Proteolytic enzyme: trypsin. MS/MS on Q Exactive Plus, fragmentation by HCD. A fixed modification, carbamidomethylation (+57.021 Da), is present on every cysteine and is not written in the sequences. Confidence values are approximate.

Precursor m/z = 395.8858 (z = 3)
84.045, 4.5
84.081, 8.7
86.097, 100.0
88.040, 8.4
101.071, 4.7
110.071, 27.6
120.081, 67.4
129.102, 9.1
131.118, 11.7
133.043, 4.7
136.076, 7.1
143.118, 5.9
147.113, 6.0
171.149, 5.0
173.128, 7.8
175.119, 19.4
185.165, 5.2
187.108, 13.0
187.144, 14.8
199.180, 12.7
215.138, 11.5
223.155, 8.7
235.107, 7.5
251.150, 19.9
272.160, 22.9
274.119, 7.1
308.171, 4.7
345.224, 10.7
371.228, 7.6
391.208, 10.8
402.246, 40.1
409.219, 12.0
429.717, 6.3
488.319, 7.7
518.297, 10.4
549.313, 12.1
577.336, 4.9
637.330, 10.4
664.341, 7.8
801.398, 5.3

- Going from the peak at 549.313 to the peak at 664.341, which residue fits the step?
  Difference 115.028, in line with asparagine (N) with deamidation (residue mass 115.027).

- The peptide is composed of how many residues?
  11 amino acid residues.

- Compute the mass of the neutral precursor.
  Mass (neutral) 1184.636 Da, computed as (m/z − 1.00728) × 3.

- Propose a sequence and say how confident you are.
  HLGTLN[Deamidated]FGGIR - high, 99%

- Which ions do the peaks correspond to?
  - y1 +R, 175.12
- y3 +GI, 345.22
- y4 +G, 402.25
- y5 +F, 549.31
- y6 +N[Deamidated], 664.34
- b2 +HL, 251.15
- b3 +G, 308.17
- b4 +T, 409.22
- b6 +LN[Deamidated], 637.33
- b4-H2O, 391.21
- a2, 223.16
- internal TL-CO, 187.14
- internal TL, 215.14
- internal LGT, 272.16
- imm L/I, 86.10
- imm H, 110.07
- imm F, 120.08

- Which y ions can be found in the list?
  y1, y3, y4, y5 and y6.

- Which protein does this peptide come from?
  V-type proton ATPase 116 kDa subunit a 1 (Atp6v0a1, Q9Z1G4), residues 675 to 685.

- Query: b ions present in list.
  b2, b3, b4 and b6.